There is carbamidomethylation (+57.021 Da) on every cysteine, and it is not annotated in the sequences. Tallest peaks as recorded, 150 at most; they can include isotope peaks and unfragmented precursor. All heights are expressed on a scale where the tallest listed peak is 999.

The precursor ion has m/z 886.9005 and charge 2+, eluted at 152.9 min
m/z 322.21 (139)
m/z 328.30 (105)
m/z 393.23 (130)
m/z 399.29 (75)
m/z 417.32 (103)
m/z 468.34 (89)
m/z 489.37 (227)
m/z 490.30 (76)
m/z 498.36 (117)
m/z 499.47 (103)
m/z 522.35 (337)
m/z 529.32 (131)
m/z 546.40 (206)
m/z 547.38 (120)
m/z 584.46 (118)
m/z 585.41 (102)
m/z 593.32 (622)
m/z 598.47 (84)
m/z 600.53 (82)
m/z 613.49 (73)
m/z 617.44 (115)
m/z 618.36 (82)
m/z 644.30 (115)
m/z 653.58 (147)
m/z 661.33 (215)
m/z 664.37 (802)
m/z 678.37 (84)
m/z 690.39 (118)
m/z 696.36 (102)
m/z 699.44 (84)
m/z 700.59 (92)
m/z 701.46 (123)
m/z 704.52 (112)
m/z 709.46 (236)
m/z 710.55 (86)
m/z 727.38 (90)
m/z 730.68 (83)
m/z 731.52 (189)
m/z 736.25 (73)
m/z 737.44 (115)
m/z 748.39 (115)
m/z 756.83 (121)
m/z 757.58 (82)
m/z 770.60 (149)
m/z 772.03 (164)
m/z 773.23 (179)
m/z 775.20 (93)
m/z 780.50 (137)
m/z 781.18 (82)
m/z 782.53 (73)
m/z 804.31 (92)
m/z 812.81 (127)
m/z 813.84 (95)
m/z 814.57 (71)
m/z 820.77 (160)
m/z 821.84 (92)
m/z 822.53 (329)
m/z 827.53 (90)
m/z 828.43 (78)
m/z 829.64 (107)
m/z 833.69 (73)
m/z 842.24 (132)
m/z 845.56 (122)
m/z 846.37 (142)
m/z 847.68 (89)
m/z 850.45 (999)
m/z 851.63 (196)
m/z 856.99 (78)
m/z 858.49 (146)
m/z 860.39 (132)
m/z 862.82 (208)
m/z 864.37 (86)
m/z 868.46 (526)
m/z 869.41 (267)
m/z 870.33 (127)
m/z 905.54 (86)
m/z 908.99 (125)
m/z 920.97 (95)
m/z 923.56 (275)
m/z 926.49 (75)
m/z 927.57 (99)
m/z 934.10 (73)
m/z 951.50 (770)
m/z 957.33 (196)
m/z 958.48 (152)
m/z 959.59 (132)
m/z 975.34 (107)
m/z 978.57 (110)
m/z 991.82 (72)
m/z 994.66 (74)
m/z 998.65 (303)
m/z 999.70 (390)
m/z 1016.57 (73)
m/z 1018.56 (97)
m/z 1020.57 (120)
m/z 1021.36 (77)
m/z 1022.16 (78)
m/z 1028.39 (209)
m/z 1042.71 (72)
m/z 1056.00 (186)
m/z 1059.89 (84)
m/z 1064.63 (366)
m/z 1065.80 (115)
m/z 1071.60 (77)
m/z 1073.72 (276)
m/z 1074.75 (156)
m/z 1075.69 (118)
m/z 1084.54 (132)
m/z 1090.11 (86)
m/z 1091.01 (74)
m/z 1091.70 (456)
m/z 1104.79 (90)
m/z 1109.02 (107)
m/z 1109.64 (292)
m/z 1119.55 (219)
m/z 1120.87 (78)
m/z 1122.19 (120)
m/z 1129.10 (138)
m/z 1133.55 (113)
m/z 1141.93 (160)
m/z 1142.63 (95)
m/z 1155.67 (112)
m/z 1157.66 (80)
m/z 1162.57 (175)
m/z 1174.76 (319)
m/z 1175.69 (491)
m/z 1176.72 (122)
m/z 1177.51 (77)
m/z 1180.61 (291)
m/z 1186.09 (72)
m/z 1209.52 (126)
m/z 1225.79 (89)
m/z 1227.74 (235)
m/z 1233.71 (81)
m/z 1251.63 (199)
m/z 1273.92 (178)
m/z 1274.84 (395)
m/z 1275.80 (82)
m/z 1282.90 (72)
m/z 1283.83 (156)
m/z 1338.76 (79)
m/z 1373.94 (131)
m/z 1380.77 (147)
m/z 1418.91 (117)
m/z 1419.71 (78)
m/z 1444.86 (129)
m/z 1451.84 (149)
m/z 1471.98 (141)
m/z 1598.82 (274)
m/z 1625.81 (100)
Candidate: DWDEYLTWAAEAFR (very strong)
PTMs: none; Chemical formula: C83H109N19O25; Bonds covered: 13 of 13; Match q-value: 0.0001; From protein: 5-methyltetrahydropteroyltriglutamate--homocysteine methyltransferase (metE, P80877); Protein's organism: Bacillus subtilis; Neutral mass: 1771.786 Da
Peak labels:
* 322.21 = y2
* 393.23 = y3
* 522.35 = y4
* 593.32 = y5
* 664.37 = y6
* 850.45 = y7
* 951.50 = y8
* 1064.63 = y9
* 1227.74 = y10
* 1471.98 = y12
* 829.64 = y13++
* 417.32 = b3
* 546.40 = b4
* 709.46 = b5
* 822.53 = b6
* 923.56 = b7
* 1109.64 = b8
* 1180.61 = b9
* 1251.63 = b10
* 1380.77 = b11
* 1451.84 = b12
* 1598.82 = b13
* 833.69 = y7-NH3
* 1338.76 = y11-H2O
* 399.29 = b3-H2O
* 804.31 = b6-H2O
* 905.54 = b7-H2O
* 1091.70 = b8-H2O
* 1162.57 = b9-H2O
* 1233.71 = b10-H2O
* 710.55 = b5 M+1
* 851.63 = y7 M+1
* 1065.80 = y9 M+1

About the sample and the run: Taxon: Bacillus subtilis subsp. subtilis str. 168. Sample conditions: strain: 168 trp+; material: cells; extract: trypsin digest; method: LTQ Orbitrap Elite, CID. The peptides come from proteins digested with trypsin. MS2 fragmentation method: CID. Fragment masses are of low resolution, good to about 0.5 m/z.